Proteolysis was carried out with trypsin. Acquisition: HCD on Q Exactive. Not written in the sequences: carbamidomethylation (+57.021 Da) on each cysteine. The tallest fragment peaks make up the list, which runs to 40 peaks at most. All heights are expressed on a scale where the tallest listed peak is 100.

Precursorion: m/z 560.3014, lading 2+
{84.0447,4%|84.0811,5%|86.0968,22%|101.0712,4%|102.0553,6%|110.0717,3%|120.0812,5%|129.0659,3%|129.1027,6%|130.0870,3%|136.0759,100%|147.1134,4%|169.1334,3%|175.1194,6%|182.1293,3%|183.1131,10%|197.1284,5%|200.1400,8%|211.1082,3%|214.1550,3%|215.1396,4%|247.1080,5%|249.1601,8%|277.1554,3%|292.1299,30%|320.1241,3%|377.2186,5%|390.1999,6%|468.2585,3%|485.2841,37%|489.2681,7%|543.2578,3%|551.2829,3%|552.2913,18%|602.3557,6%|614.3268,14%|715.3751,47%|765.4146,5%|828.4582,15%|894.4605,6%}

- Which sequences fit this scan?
  AGYLTEPVNR, very strong, 99%

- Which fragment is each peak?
  175.1194 is y1 | 485.2841 is y4 | 614.3268 is y5 | 715.3751 is y6 | 828.4582 is y7 | 129.0659 is b2 | 292.1299 is b3 | 468.2585 is y4-NH3 | 101.0712 is a2 | 169.1334 is int PV-CO | 197.1284 is int PV | 215.1396 is int LT | 249.1601 is int YL-CO | 277.1554 is int YL | 84.0447 is imm E-H2O | 86.0968 is imm L/I | 102.0553 is imm E | 136.0759 is imm Y

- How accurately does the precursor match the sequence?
  theoretical_mz=560.2933; error=+14.5 ppm.

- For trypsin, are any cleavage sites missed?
  No missed cleavages.